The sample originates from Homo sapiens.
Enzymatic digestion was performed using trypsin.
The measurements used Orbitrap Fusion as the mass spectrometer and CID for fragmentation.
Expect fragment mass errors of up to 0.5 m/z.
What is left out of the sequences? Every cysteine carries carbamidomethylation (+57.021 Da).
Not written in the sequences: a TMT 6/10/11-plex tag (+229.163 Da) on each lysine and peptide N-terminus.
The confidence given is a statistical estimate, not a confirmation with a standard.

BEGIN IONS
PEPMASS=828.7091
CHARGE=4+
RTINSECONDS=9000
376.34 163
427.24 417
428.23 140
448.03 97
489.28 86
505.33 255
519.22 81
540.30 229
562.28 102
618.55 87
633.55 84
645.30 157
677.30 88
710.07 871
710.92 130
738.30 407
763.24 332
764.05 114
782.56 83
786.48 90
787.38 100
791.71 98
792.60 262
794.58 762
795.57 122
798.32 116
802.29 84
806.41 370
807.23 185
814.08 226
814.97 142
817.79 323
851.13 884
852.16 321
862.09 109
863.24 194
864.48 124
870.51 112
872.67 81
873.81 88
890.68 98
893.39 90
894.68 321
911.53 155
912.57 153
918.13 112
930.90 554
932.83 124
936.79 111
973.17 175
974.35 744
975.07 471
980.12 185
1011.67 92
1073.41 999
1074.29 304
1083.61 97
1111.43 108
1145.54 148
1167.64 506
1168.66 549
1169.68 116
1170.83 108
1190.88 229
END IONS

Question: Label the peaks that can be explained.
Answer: y1 at 376.34, y2 at 505.33, y3 at 618.55, b11 2+ at 738.30, y9 2+ at 763.24, y5 at 792.60, b12 2+ at 794.58, b5 at 798.32, b13 2+ at 851.13, y11 2+ at 863.24, b14 2+ at 894.68, b6 at 911.53, b15 2+ at 1073.41, b8 at 1083.61, y8 at 1167.64

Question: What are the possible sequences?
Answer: VLNELIGDFDELLSKPDYSSIEK 0.99